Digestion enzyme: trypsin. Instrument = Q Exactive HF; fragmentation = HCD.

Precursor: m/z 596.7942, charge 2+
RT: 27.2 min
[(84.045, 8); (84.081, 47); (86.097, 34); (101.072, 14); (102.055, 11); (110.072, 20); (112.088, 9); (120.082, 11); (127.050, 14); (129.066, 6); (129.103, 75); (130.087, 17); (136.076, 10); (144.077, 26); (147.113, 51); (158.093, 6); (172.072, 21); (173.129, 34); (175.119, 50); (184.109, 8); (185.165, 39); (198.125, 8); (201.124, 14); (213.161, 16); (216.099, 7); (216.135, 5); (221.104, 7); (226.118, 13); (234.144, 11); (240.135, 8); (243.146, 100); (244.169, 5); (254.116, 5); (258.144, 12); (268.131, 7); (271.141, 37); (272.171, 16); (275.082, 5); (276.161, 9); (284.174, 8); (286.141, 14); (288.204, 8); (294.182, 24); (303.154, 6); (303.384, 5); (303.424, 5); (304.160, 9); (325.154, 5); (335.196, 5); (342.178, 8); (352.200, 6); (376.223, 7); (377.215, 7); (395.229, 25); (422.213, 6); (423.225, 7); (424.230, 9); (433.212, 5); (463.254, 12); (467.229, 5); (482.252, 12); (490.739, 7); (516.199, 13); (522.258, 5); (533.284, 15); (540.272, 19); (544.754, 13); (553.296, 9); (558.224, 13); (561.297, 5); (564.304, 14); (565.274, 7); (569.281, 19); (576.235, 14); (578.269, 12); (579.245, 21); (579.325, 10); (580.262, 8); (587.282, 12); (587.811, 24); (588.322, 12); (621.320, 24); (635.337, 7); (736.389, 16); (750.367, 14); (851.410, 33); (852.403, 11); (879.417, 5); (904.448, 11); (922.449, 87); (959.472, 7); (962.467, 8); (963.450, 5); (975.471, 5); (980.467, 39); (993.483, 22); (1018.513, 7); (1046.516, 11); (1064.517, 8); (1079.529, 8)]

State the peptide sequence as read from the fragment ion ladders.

The precursor's neutral mass is 1191.574 Da, given m/z 596.7942 and charge 2+.

y ions, from the C-terminus, starting at water plus a proton (19.018):
y1 147.113: +128.095 = K
y3 376.223: +229.110 = a gap that may be Q + T (this step gives no order)
y4 463.254: +87.031 = S
y5 564.304: +101.050 = T
y6 621.320: +57.016 = G
y7 750.367: +129.047 = E
y8 851.410: +101.043 = T
y9 922.449: +71.039 = A
From the last y ion up to MH+: 270.13 = a gap that may be N + R (this step gives no order)

b-ion series, N-terminus onward, starting at 1.007 (a proton):
b1 172.072: +171.065 = N with the terminal +57.02
b2 271.141: +99.069 = V
b3 342.178: +71.037 = A

Partial sequence: (+57.02)-NVATEGTS[229.110]K.

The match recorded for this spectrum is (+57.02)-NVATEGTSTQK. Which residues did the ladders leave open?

TQ accounts for the 229.110 gap (calc. 229.106).
The whole peptide comes to 1191.573 Da, against 1191.574 measured.

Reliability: high, 85%
Labelled peaks: 84.045 (imm(E-18)), 84.081 (imm(K-17)), 101.072 (imm(Q)), 102.055 (imm(E)), 129.103 (y1-18), 130.087 (y1-17), 144.077 (a1), 147.113 (y1), 172.072 (b1), 243.146 (a2), 254.116 (b2-17), 258.144 (y2-17), 271.141 (b2), 325.154 (b3-17), 342.178 (b3), 376.223 (y3), 463.254 (y4), 564.304 (y5), 621.320 (y6), 750.367 (y7), 851.410 (y8), 904.448 (y9-18), 922.449 (y9)